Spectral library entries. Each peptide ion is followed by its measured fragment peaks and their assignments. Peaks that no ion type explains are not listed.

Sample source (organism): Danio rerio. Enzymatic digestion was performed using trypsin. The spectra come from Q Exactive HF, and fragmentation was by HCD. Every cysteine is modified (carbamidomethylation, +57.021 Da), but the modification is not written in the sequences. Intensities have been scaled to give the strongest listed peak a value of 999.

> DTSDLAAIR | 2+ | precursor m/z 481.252
157.13; 110 LA-CO internal
158.09; 50 y1-NH3
175.12; 380 y1
185.13; 81 LA internal
189.09; 750 a2
199.07; 300 b2-H2O
217.08; 342 b2
256.17; 61 LAA internal
271.18; 70 y2-NH3
286.10; 162 b3-H2O
288.20; 119 y2
359.24; 276 y3
364.21; 51 y7-H2O²⁺
401.13; 66 b4-H2O
430.28; 698 y4
543.36; 476 y5
658.39; 437 y6
745.42; 999 y7
Probability correct: 0.99

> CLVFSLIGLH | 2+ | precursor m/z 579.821
110.07; 82 immonium H
120.08; 154 immonium F
133.04; 107 a1
156.08; 361 y1
173.13; 22 SL-CO internal
183.11; 90 SL-H2O internal
185.17; 24 LV-CO internal
201.12; 32 SL internal
213.16; 16 LV internal
246.13; 999 a2
251.15; 16 y2-H2O
256.11; 21 b2-H2O
269.16; 77 y2
274.12; 499 b2
284.20; 16 LIG internal
326.18; 273 y3
345.20; 43 a3
371.23; 28 SLIG internal
373.19; 257 b3
439.27; 117 y4
447.26; 26 LVFS internal
552.35; 48 y5
639.39; 152 y6
786.45; 287 y7
867.51; 19 y8-H2O
885.52; 229 y8
Probability correct: 0.99

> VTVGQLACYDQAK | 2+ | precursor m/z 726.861
129.10; 502 y1-H2O
133.04; 242 immonium C(cam)
136.08; 473 immonium Y
147.11; 334 y1
173.13; 751 a2
183.11; 385 b2-H2O
201.12; 715 b2
282.18; 296 b3-H2O
285.16; 286 VGQ internal
384.16; 257 y6-NH3²⁺
461.24; 290 y4
784.33; 633 y6
855.37; 999 y7
968.46; 507 y8
1153.52; 871 y10
Probability correct: 0.99

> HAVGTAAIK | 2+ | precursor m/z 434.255
110.07; 999 immonium H
129.10; 516 y1-H2O
130.09; 295 y1-NH3
147.11; 482 y1
181.11; 211 a2
209.10; 446 b2
260.20; 117 y2
290.16; 96 b3-H2O
365.19; 64 b4
537.28; 153 b6
560.34; 86 y6
580.32; 87 a7
608.32; 449 b7
659.41; 238 y7
721.39; 88 b8
730.45; 260 y8
Probability correct: 0.99

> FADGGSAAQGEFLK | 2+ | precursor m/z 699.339
120.08; 999 immonium F
129.10; 189 y1-H2O
130.09; 82 y1-NH3
147.11; 256 y1
191.12; 554 a2
212.10; 71 SAA-H2O internal
219.11; 275 b2
230.12; 102 SAA internal
260.20; 74 y2
334.14; 156 b3
390.20; 172 EFL internal
407.26; 72 y3
593.33; 230 y5
704.36; 67 y6-NH3
721.39; 149 y6
792.43; 281 y7
863.46; 219 y8
950.49; 110 y9
1007.52; 164 y10
1064.54; 269 y11
1162.54; 84 y12-NH3
1179.56; 523 y12
1250.59; 100 y13
Probability correct: 0.99